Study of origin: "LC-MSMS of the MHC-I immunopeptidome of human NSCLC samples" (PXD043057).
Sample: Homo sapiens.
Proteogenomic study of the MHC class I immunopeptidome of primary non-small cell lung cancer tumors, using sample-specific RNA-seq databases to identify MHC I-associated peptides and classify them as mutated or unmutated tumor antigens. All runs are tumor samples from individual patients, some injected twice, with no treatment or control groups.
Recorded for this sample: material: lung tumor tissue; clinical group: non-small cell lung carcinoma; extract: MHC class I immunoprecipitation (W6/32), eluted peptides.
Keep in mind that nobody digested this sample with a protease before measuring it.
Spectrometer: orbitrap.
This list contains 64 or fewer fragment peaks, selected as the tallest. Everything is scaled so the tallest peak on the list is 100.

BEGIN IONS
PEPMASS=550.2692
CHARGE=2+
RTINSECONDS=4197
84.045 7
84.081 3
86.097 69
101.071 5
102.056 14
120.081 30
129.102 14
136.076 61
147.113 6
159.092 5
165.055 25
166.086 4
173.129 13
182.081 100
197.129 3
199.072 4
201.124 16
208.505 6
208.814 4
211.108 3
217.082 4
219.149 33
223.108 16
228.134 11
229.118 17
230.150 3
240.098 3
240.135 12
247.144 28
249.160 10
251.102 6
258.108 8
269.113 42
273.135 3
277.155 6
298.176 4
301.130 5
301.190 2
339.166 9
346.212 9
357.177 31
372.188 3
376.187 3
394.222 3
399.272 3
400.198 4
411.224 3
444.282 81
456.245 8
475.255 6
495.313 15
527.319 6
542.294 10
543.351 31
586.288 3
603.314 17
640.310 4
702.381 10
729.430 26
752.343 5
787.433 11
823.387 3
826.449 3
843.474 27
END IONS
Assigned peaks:
mz,ion
182.081,y1 +Y
269.113,y2 +S
247.144,b2 +FV
346.212,b3 +V
475.255,b4 +E
603.314,b5 +Q
702.381,b6 +V
251.102,y2-18
586.288,b5-17
219.149,a2
339.166,VEQ-18 internal
357.177,VEQ internal
456.245,VVEQ internal
84.045,imm(E-18)
101.071,imm(Q)
102.056,imm(E)
120.081,imm(F)
136.076,imm(Y)
Top candidate: FVVEQVESY
Probability correct: 99%
PTMs: none; Chemical formula: C51H74N10O17; Calculated mass: 1098.5233 Da; Precursor error: +0.5 ppm; Backbone bonds with an ion: 7 of 8; Protein: DNA (cytosine-5)-methyltransferase 1 (DNMT1, P26358); Species: Homo sapiens; Stretches of unproven order: F1-V2
Likely interfering peptide: GSLNWVPVTK (2+, m/z 550.81): y1 147.113, b4 372.188, y4 444.282, y5 543.351, y6 729.430, y7 843.474